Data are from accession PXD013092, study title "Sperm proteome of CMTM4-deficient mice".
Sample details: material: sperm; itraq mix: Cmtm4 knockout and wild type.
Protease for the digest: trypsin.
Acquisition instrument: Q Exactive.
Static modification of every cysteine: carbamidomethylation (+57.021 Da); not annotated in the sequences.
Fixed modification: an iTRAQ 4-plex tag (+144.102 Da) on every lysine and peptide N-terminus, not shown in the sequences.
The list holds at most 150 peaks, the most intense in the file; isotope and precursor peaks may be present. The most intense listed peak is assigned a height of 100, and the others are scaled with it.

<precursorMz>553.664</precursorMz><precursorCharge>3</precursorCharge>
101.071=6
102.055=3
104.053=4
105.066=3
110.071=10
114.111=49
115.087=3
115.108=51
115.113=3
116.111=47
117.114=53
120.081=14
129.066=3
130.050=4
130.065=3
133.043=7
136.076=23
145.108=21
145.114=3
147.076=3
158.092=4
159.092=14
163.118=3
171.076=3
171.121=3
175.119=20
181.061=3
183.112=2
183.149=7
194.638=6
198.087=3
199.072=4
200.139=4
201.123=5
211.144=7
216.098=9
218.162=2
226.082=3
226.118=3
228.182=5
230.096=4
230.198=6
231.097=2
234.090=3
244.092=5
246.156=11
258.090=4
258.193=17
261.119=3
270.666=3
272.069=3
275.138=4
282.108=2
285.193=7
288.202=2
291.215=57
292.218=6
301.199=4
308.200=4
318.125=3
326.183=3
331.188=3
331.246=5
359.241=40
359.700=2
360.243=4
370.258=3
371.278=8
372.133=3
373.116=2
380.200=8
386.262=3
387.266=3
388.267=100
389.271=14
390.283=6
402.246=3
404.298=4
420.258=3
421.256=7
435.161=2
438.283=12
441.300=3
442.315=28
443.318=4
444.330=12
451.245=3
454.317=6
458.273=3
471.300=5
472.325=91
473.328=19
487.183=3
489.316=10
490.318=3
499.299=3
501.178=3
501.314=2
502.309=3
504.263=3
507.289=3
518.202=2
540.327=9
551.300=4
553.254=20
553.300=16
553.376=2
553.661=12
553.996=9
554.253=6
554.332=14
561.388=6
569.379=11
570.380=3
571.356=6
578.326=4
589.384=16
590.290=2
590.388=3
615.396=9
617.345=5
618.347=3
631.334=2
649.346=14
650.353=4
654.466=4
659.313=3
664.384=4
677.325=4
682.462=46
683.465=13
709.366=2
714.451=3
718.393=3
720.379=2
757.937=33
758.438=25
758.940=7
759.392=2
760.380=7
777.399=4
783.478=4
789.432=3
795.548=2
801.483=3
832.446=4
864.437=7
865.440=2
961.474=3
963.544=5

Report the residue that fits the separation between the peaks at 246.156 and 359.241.
The interval measures 113.085 and matches leucine or isoleucine (L/I), residue mass 113.084.

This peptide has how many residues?
A total of 12 residues.

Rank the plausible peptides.
TIIPLISQCTPK, probability 0.99

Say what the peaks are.
imm Q at 101.071 | reporter ion at 114.111 | reporter ion at 115.108 | reporter ion at 115.113 | reporter ion at 116.111 | reporter ion at 117.114 | imm C(cam) at 133.043 | tag ion at 145.108 | int(IS-H2O) at 183.112 | int(IP-CO) at 183.149 | y2++ at 194.638 | int(SQ-H2O) at 198.087 | int(IS) at 201.123 | int(IP) at 211.144 | int(SQ) at 216.098 | a1 at 218.162 | b1 at 246.156 | y1 at 291.215 | y1 13C at 292.218 | a2 at 331.246 | b2 at 359.241 | b2 13C at 360.243 | y2-H2O at 370.258 | y5-H2O++ at 380.200 | y2 at 388.267 | y2 13C at 389.271 | a3 at 444.330 | b3-H2O at 454.317 | y3-H2O at 471.300 | b3 at 472.325 | b3 13C at 473.328 | y3 at 489.316 | y3 13C at 490.318 | prec+++ at 553.661 | prec+++ 13C at 553.996 | prec+++ 13C2 at 554.332 | b4 at 569.379 | b4 13C at 570.380 | y4-H2O at 631.334 | y4 at 649.346 | y4 13C at 650.353 | a5 at 654.466 | b5 at 682.462 | b5 13C at 683.465 | y5-H2O at 759.392 | y5-NH3 at 760.380 | y5 at 777.399 | b6 at 795.548 | y6 at 864.437 | y6 13C at 865.440

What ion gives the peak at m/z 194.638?
The annotation at m/z 194.638 is y2++, which stands for the last 2 residues (PK), charge 2+.